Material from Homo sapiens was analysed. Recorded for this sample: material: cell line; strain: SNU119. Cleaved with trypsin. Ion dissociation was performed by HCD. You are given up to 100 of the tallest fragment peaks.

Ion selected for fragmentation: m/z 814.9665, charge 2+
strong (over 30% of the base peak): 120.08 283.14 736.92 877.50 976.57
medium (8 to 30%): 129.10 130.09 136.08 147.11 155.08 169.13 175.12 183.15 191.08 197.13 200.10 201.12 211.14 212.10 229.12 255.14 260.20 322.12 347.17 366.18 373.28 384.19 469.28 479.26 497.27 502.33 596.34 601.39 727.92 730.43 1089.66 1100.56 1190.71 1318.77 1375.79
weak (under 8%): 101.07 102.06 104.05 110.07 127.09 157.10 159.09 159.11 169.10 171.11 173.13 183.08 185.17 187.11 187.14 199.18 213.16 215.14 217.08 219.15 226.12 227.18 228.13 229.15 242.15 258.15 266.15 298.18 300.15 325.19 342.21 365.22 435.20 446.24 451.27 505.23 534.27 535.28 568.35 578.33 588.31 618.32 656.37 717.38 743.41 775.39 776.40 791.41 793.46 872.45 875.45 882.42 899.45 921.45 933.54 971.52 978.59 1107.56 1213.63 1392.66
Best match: (carb)-IPGGATLVFEVELLK
Estimated probability: 0.99
PTMs: carbamylation on the N-terminus
Elemental formula: C76H125N17O22
Error: -0.0 ppm
Neutral mass: 1627.918 Da
Residues the ladder does not order: G4-A5
Ions assigned:
102.06,E immonium
120.08,F immonium
127.09,internal PG-CO
129.10,a1+
130.09,y1-NH3+
147.11,y1+
155.08,internal PG
157.10,b1+
185.17,internal LV-CO
187.14,internal TL-CO
197.13,internal TL-H2O
199.18,internal LL-CO
201.12,internal EV-CO
212.10,internal PGG
213.16,internal LV
215.14,internal TL
227.18,internal LL
229.12,internal EV
260.20,y2+
283.14,internal PGGA
373.28,y3+
384.19,internal PGGAT
497.27,internal PGGATL
502.33,y4+
505.23,internal FEVE
601.39,y5+
727.92,y14-H2O++
730.43,y6+
736.92,y14++
877.50,y7+
976.57,y8+
1089.66,y9+
1190.71,y10+
1318.77,y12+
1375.79,y13+